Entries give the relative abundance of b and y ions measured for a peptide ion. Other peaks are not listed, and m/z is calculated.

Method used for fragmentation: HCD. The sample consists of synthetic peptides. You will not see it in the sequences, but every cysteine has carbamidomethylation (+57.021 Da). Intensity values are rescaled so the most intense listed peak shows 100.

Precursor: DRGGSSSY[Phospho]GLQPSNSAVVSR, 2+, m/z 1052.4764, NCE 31
175.119 9 y1
262.151 9 y2
272.135 8 b2
361.219 8 y3
386.178 3 b4
460.288 5 y4
531.325 3 y5
560.242 6 b6
618.357 6 y6
647.274 2 b7
787.318 2 b15++
890.304 2 b8
916.485 53 y9
994.963 100 y19++
1060.410 8 b10
1188.468 36 b11
1214.649 9 y12
1486.596 3 b14
1544.710 2 y14
1743.733 2 b17
1832.818 2 y18

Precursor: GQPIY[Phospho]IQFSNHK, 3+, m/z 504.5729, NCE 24
186.087 13 b2
485.247 1 y4
558.747 2 y8++
615.289 2 y9++
632.315 2 y5
663.816 100 y10++
760.374 1 y6
1116.487 2 y8

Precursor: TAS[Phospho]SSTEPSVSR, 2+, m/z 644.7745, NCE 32
173.092 17 b2
175.119 5 y1
262.151 9 y2
340.090 3 b3
361.219 3 y3
448.251 3 y4
545.304 100 y5
674.347 22 y6
775.394 38 y7
862.427 31 y8
949.458 17 y9
1116.457 8 y10

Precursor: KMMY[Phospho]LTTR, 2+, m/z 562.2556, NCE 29
175.119 15 y1
260.143 4 b2
377.214 4 y3
432.688 5 y6++
490.298 10 y4
498.208 8 y7++
733.328 23 y5
848.345 3 b6
864.369 97 y6
995.409 100 y7

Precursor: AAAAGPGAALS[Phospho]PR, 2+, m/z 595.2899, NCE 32
143.081 58 b2
175.119 19 y1
214.119 100 b3
272.172 90 y2
285.156 17 b4
342.177 16 b5
424.705 73 y8++
439.170 15 y3
453.216 15 y9++
488.734 6 y10++
496.251 8 b7
552.254 7 y4
567.289 18 b8
623.291 32 y5
694.328 18 y6
751.350 19 y7
848.403 67 y8
905.424 66 y9
976.461 18 y10

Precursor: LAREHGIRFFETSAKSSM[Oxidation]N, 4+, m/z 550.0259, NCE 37
133.061 72 y1
185.128 4 b2
280.096 8 y2
304.169 22 b5++
311.851 6 b8+++
332.680 11 b6++
341.230 7 b3
360.874 7 b9+++
367.128 4 y3
389.222 2 b7++
409.896 10 b10+++
452.911 35 b11+++
467.272 29 b8++
470.272 12 b4
486.593 5 b12+++
540.807 18 b9++
582.255 9 y5
607.331 7 b5
610.992 10 b16+++
614.341 43 b10++
640.003 9 b17+++
653.292 10 y6
664.353 8 b6
678.862 100 b11++
695.337 3 y18+++
729.386 17 b12++
740.324 9 y7
772.902 22 b13++
808.421 29 b14++
841.372 3 y8
872.468 12 b15++

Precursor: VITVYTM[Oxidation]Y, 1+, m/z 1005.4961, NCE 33
213.160 47 b2
314.207 88 b3
329.117 100 y2
413.276 26 b4
430.164 64 y3
576.339 11 b5
593.228 27 y4
677.387 5 b6

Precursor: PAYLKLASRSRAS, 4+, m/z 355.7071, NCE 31
169.097 34 b2
288.664 2 y5++
332.160 35 b3
334.203 3 b9+++
363.556 2 y10+++
367.699 60 y7++
417.910 9 y11+++
420.220 4 y4
424.241 100 y8++
441.589 9 y12+++
445.245 5 b4
488.288 47 y9++
544.830 48 y10++
626.362 8 y11++

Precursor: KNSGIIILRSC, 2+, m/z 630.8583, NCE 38
179.048 31 y1
243.145 23 b2
266.081 17 y2
330.177 6 b3
387.199 3 b4
422.182 20 y3
500.283 8 b5
535.266 33 y4
613.367 8 b6
648.350 59 y5
726.451 3 b7
761.434 95 y6
874.518 19 y7
931.539 47 y8
1018.571 100 y9
1132.614 95 y10

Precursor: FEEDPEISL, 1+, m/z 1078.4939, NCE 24
277.118 2 b2
332.218 2 y3
406.161 1 b3
521.188 9 b4
558.313 46 y5
618.241 3 b5
673.340 7 y6
747.283 25 b6
802.383 4 y7
860.367 100 b7
947.399 30 b8

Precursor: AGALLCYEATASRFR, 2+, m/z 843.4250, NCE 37
129.066 12 b2
175.119 40 y1
200.103 100 b3
313.187 67 b4
322.187 18 y2
404.725 16 y7++
426.271 13 b5
469.246 3 y8++
550.778 10 y9++
565.320 3 y4
586.302 8 b6
630.793 21 y10++
636.358 7 y5
687.335 21 y11++
737.405 11 y6
743.877 12 y12++
779.396 9 y13++
807.906 11 y14++
808.442 26 y7
937.485 16 y8
1100.548 17 y9
1260.579 25 y10
1364.663 3 b13
1373.663 9 y11